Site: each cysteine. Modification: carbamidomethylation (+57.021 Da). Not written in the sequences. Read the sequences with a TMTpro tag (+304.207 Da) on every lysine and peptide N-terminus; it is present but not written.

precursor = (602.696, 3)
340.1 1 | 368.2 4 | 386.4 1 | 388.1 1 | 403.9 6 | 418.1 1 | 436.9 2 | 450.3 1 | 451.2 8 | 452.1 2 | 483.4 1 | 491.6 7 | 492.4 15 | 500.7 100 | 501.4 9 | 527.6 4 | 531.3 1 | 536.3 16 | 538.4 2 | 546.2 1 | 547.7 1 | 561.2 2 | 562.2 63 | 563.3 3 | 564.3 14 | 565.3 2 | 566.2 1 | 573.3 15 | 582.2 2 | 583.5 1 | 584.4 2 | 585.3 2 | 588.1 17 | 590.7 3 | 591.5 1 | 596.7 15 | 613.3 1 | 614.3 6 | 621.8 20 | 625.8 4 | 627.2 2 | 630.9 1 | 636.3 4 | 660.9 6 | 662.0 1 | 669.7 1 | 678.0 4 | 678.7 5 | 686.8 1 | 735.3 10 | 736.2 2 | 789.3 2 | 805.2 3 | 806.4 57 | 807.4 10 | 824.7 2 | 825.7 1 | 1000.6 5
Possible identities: {"LFAVAPNQN[-17.0265]LK": 0.70}
Peak labels: 451.2 = y1; 492.4 = y6-17(2+); 500.7 = y6(2+); 536.3 = y7(2+); 564.3 = y2; 573.3 = b8(2+); 596.7 = precursor-18(3+); 621.8 = b9(2+) or y9(2+); 636.3 = b3; 735.3 = b4; 736.2 = b4 13C; 806.4 = b5; 807.4 = b5 13C; 1000.6 = y6

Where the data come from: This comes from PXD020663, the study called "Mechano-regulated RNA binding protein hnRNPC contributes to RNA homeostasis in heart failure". The sample material stems from Homo sapiens. FASP tryptic digestion, TMTpro 16-plex or TMT 10-plex labelling, basic reversed-phase prefractionation into 10 concatenated fractions, nanoLC on C18 Orbitrap Fusion Lumos, data-dependent SPS-MS3 reporter quantitation. Protease: trypsin. The spectra come from Orbitrap Fusion Lumos, and fragmentation was by CID. Fragment masses are of low resolution, good to about 0.5 m/z.